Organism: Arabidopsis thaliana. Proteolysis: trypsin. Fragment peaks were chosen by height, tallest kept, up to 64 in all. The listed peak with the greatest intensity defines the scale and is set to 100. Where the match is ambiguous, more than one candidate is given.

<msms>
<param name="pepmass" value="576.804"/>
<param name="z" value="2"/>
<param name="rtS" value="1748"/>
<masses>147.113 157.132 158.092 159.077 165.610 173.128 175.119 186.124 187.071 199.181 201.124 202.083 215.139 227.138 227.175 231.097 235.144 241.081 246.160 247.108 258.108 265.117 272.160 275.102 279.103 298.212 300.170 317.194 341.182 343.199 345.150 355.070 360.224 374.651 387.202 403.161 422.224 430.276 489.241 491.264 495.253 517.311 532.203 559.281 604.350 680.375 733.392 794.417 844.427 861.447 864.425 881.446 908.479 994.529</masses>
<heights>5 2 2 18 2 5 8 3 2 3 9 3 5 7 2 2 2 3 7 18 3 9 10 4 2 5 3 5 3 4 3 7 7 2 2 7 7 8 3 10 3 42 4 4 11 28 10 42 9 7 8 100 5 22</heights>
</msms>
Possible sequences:
- SALSNYSLAAR | near certain
Modified residues: none
Elemental formula: C49H81N15O17
Intensity explained: 65%
Bond coverage: 9 of 10
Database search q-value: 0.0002
Neutral mass: 1151.593 Da
Order taken from the database: S1-A2
Fragment matches:
y1+: 175.119
y2+: 246.160
y3+: 317.194
y4+: 430.276
y5+: 517.311
y6+: 680.375
y7+: 794.417
y8+: 881.446
y9+: 994.529
b2+: 159.077
b3+: 272.160
y1-NH3+: 158.092
y3-NH3+: 300.170
y8-NH3+: 864.425
b4-H2O+: 341.182
int(LS-CO): 173.128
int(LS): 201.124
int(SN): 202.083
int(SLAA): 343.199